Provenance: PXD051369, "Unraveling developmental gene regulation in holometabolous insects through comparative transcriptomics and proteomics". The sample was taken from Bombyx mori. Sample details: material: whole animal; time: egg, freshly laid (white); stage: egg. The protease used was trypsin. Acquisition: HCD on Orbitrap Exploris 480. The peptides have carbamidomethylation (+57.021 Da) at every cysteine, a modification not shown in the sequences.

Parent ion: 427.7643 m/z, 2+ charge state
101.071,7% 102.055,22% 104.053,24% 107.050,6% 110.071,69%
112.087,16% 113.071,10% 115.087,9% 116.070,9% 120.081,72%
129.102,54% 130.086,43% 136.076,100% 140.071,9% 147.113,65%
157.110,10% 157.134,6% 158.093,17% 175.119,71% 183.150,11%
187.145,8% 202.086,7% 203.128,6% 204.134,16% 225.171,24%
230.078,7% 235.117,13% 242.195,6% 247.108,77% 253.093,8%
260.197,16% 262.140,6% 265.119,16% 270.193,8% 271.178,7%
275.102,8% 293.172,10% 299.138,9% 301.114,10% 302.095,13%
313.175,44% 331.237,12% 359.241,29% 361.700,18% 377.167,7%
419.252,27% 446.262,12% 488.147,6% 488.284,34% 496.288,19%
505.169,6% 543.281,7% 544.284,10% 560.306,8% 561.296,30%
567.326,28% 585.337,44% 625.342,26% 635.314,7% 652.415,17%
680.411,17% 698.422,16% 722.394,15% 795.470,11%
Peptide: RIPEALR
Posterior probability: 0.99
Next best: none
Theoretical neutral mass: 853.5134 Da
Precursor error: +0.8 ppm
Share of listed intensity explained: 29%
Bond coverage: 6 of 6
Residues whose order the peaks leave open: none
Annotated peaks:
101.071,7%[?] 102.055,22%[imm. E] 104.053,24%[?] 107.050,6%[?] 110.071,69%[?]
112.087,16%[imm. R-NH3] 113.071,10%[?] 115.087,9%[?] 116.070,9%[?] 120.081,72%[?]
129.102,54%[?] 130.086,43%[?] 136.076,100%[?] 140.071,9%[?] 147.113,65%[?]
157.110,10%[y1-H2O+] 157.134,6%[?] 158.093,17%[y1-NH3+] 175.119,71%[y1+] 183.150,11%[?]
187.145,8%[?] 202.086,7%[?] 203.128,6%[?] 204.134,16%[?] 225.171,24%[?]
230.078,7%[?] 235.117,13%[?] 242.195,6%[a2+] 247.108,77%[?] 253.093,8%[?]
260.197,16%[?] 262.140,6%[?] 265.119,16%[?] 270.193,8%[b2+] 271.178,7%[y2-NH3+]
275.102,8%[?] 293.172,10%[y5++] 299.138,9%[?] 301.114,10%[?] 302.095,13%[?]
313.175,44%[?] 331.237,12%[?] 359.241,29%[y3+] 361.700,18%[?] 377.167,7%[?]
419.252,27%[precursor-NH3++] 446.262,12%[?] 488.147,6%[?] 488.284,34%[y4+] 496.288,19%[b4+]
505.169,6%[?] 543.281,7%[?] 544.284,10%[?] 560.306,8%[?] 561.296,30%[?]
567.326,28%[b5+] 585.337,44%[y5+] 625.342,26%[?] 635.314,7%[?] 652.415,17%[a6+]
680.411,17%[b6+] 698.422,16%[y6+] 722.394,15%[?] 795.470,11%[?]